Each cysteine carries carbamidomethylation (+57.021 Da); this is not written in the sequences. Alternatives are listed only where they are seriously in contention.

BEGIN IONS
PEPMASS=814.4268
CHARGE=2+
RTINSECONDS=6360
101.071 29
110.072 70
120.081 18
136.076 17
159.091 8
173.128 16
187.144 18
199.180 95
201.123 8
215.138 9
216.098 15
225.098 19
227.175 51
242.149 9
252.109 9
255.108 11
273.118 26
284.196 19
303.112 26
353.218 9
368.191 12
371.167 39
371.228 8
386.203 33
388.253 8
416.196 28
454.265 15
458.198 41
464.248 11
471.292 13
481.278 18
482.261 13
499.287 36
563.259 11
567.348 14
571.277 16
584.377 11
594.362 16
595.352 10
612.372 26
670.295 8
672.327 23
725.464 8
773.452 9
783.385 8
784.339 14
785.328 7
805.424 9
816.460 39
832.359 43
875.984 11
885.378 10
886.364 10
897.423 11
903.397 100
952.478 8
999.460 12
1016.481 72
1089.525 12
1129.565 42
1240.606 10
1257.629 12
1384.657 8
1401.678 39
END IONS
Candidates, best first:
1. LLGSQLLACTLSHNT (99%)
Mods: only the fixed ones
Calculated monoisotopic mass: 1626.8399 Da
Precursor mass error: -0.5 ppm
Intensity explained: 78%
Bond coverage: 11 of 14
Protein's organism: Homo sapiens
Observed mass: 1626.839 Da
Stretches of unproven order: H13-T15
Peak assignments: immonium Q at 101.071 | immonium H at 110.072 | int(LS-28) at 173.128 | int(TL-28) at 187.144 | a2 at 199.180 | int(LS) at 201.123 | int(TL) at 215.138 | y2-18 at 216.098 | int(SH) at 225.098 | b2 at 227.175 | int(QL) at 242.149 | int(HN) at 252.109 | int(GSQ-18) at 255.108 | int(GSQ) at 273.118 | b3 at 284.196 | b4-18 at 353.218 | y3 at 371.167 | b4 at 371.228 | int(LGSQ) at 386.203 | y4 at 458.198 | a5 at 471.292 | b5-18 at 481.278 | b5-17 at 482.261 | b5 at 499.287 | y5 at 571.277 | a6 at 584.377 | b6-18 at 594.362 | b6 at 612.372 | y6 at 672.327 | p-18^2+ at 805.424 | y7 at 832.359 | y8-18 at 885.378 | y8-17 at 886.364 | y8 at 903.397 | y9-17 at 999.460 | y9 at 1016.481 | y10 at 1129.565 | y11-17 at 1240.606 | y11 at 1257.629 | y13-17 at 1384.657 | y13 at 1401.678

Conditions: The sample was obtained from Homo sapiens. Recorded for this sample: material: cultured cells; method: SILAC triplex (light, medium, heavy), Q Exactive HCD DDA; mixed cell types: embryonic stem cells, embryonic stem cell-derived MSC, bone marrow-derived MSC; extract: chromatin-bound protein fraction; fraction: 8. Fragmentation = HCD.